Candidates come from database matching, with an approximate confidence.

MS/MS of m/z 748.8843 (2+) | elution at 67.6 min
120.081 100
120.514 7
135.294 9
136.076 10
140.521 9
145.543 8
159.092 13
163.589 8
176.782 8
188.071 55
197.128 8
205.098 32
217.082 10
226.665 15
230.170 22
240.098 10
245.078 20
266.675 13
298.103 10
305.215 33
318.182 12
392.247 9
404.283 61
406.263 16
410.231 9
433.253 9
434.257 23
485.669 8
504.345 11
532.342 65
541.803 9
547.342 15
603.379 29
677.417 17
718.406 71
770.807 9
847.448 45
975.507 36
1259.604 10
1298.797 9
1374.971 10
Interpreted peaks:
120.081	immonium F
159.092	immonium W
205.098	y1
217.082	int(DE-CO)
245.078	int(DE)
305.215	whole tag
318.182	y2
404.283	b1
504.345	a2
532.342	b2
603.379	b3
718.406	b4
847.448	b5
975.507	b6
Call: [TMTpro]-VQADEQFGIW
Match probability: 0.99
Other possibilities: none found
Mods: a TMTpro tag on the N-terminus; Formula: C63[13C]7H102N14[15N]2O20; Theoretical neutral mass: 1495.7632 Da; Precursor error: -6.1 ppm; Explained intensity: 61%; Cleavages seen: 8 of 9; Protein match: Cytoplasmic dynein 1 heavy chain 1 (DYNC1H1, Q14204); Residues: 3951-3960; Protein's organism: Homo sapiens

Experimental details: The sample comes from Homo sapiens. Sample conditions: strain: LNCaP; material: nuclear lysate. Enzymatic digestion was performed using trypsin. The peptide ions were fragmented by HCD; the mass spectrometer was Orbitrap Exploris 480.